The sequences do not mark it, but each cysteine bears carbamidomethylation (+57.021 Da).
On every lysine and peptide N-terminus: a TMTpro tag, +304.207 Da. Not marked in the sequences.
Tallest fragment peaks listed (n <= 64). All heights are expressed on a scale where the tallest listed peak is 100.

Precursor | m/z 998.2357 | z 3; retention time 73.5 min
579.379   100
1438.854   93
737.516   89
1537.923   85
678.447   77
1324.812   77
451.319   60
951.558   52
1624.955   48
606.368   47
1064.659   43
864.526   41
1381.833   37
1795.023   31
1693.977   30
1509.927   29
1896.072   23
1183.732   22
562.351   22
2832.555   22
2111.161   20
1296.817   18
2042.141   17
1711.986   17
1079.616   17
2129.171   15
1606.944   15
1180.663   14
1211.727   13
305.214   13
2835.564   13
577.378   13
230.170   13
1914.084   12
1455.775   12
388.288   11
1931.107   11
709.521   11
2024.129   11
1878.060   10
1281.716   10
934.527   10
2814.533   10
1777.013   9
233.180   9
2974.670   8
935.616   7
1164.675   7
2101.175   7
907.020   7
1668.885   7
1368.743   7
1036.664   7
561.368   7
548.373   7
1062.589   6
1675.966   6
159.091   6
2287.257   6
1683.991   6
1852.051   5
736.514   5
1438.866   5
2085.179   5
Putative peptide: KPTEFIGGVSSTTQSWVQK (confident, 99%)
Modified residues: only the fixed ones | Calculated mass: 2991.6851 Da | Backbone bonds with an ion: 17 of 18 | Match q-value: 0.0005 | Neutral mass: 2991.685 Da | Order not fixed by the main ion series: P2-T3
Ions assigned:
| m/z | ion |
|---|---|
| 159.09 | Imm-W |
| 305.21 | tag ion |
| 451.32 | y1 |
| 561.37 | y2-18 |
| 562.35 | y2-17 |
| 579.38 | y2 |
| 606.37 | b5^2+ |
| 678.45 | y3 |
| 709.52 | a1 |
| 737.52 | b1 |
| 864.53 | y4 |
| 907.02 | b12^2+ |
| 934.53 | y5-17 |
| 935.62 | b3 |
| 951.56 | y5 |
| 1036.66 | a4 |
| 1062.59 | y6-17 |
| 1064.66 | b4 |
| 1079.62 | y6 |
| 1180.66 | y7 |
| 1183.73 | a5 |
| 1211.73 | b5 |
| 1281.72 | y8 |
| 1296.82 | a6 |
| 1324.81 | b6 |
| 1368.74 | y9 |
| 1381.83 | b7 |
| 1438.85 | b8 |
| 1455.78 | y10 |
| 1509.93 | a9 |
| 1537.92 | b9 |
| 1606.94 | b10-18 |
| 1624.96 | b10 |
| 1668.89 | y13 |
| 1683.99 | a11 |
| 1693.98 | b11-18 |
| 1711.99 | b11 |
| 1795.02 | b12-18 |
| 1896.07 | b13-18 |
| 1914.08 | b13 |
| 2024.13 | b14-18 |
| 2042.14 | b14 |
| 2101.18 | a15 |
| 2111.16 | b15-18 |
| 2129.17 | b15 |

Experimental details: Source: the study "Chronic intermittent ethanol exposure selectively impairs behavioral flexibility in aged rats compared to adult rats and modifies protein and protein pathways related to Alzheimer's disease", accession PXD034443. Source organism: Rattus norvegicus. Sample details: material: hippocampus; time: aged (70 weeks old at start); tmt mix: ethanol gavage and water gavage rats; fraction: 5. The digestion used trypsin. MS used: Q Exactive HF.